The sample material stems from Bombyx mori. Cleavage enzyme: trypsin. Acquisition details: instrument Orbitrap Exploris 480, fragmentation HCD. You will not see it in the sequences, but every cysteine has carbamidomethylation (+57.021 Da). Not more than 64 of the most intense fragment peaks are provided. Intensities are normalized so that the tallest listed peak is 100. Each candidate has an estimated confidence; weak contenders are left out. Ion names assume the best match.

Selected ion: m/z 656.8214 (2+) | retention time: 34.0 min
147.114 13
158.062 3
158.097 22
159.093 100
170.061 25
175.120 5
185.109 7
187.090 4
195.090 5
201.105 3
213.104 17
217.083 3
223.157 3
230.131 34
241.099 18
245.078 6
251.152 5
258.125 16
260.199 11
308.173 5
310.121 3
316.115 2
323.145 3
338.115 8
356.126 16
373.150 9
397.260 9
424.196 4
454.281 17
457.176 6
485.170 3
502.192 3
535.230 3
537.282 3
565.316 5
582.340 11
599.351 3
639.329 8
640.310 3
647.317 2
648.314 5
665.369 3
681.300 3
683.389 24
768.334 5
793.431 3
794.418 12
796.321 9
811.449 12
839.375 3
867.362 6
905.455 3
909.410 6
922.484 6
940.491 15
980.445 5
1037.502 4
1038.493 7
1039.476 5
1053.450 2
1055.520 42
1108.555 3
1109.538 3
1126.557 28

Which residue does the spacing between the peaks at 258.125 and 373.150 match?
A gap of 115.025 fits aspartate (D), residue mass 115.027.

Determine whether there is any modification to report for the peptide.
None to report.

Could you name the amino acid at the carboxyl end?
Lysine [K].

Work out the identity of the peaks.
[(147.114, "y1 +K"), (260.199, "y2 +I"), (397.260, "y3 +H"), (454.281, "y4 +G"), (582.340, "y5 +Q"), (683.389, "y6 +T"), (811.449, "y7 +Q"), (940.491, "y8 +E"), (1055.520, "y9 +D"), (1126.557, "y10 +A"), (258.125, "b2 +WA"), (373.150, "b3 +D"), (502.192, "b4 +E"), (1053.450, "b9"), (565.316, "y5-NH3"), (793.431, "y7-H2O"), (794.418, "y7-NH3"), (922.484, "y8-H2O"), (1037.502, "y9-H2O"), (1038.493, "y9-NH3"), (1108.555, "y10-H2O"), (1109.538, "y10-NH3"), (230.131, "a2"), (648.314, "parent-NH3(2+)"), (195.090, "int. GH"), (217.083, "int. DE-CO"), (223.157, "int. HI-CO"), (245.078, "int. DE"), (251.152, "int. HI"), (308.173, "int. GHI"), (316.115, "int. ADE"), (424.196, "int. TQGH"), (159.093, "imm(W)")]

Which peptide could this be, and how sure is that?
WADEQTQGHIK - near certain, 99%

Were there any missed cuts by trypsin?
None were missed.

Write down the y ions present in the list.
y1, y2, y3, y4, y5, y6, y7, y8, y9 and y10.

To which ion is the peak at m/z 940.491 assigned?
Ion: y8. m/z: 940.491. Corresponds to the last 8 residues (EQTQGHIK), charge 1+.